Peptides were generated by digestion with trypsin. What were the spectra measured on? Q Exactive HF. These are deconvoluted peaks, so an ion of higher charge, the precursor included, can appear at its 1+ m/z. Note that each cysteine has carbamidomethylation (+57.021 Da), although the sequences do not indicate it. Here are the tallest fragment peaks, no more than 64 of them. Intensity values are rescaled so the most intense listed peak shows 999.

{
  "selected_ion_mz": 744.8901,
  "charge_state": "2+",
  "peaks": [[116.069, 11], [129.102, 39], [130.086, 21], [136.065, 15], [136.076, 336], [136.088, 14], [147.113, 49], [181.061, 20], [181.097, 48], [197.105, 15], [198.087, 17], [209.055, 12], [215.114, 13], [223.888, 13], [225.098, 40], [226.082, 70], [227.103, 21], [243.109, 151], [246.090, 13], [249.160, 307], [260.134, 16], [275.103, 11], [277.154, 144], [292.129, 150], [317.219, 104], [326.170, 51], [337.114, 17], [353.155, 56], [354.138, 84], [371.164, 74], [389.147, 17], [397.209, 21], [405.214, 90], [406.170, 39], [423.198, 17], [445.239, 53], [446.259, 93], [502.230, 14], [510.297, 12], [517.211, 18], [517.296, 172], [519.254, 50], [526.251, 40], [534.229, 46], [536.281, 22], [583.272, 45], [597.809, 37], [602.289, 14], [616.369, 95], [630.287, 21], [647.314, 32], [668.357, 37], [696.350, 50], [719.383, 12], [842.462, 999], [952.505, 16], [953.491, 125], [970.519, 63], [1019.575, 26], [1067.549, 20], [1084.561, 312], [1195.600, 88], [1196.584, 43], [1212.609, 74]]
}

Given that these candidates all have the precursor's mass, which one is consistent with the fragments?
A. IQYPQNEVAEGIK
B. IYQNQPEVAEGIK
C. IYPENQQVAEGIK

B, peptide IYQNQPEVAEGIK.

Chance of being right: 99%
Fragment ions:
m/z 147.113: y_1
m/z 317.219: y_3
m/z 446.259: y_4
m/z 517.296: y_5
m/z 616.369: y_6
m/z 842.462: y_8
m/z 970.519: y_9
m/z 1084.561: y_10
m/z 1212.609: y_11
m/z 277.154: b_2
m/z 405.214: b_3
m/z 519.254: b_4
m/z 647.314: b_5
m/z 129.102: y_1-H2O
m/z 130.086: y_1-NH3
m/z 952.505: y_9-H2O
m/z 953.491: y_9-NH3
m/z 1067.549: y_10-NH3
m/z 1195.600: y_11-NH3
m/z 597.809: y_11-H2O^2+
m/z 502.230: b_4-NH3
m/z 630.287: b_5-NH3
m/z 249.160: a_2
m/z 215.114: QN-CO internal
m/z 227.103: PE internal
m/z 243.109: QN internal
m/z 292.129: YQ internal
m/z 326.170: PEV internal
m/z 371.164: QNQ internal
m/z 397.209: PEVA internal
m/z 406.170: YQN internal
m/z 526.251: PEVAE internal
m/z 534.229: YQNQ internal
m/z 583.272: PEVAEG internal
m/z 136.076: imm(Y)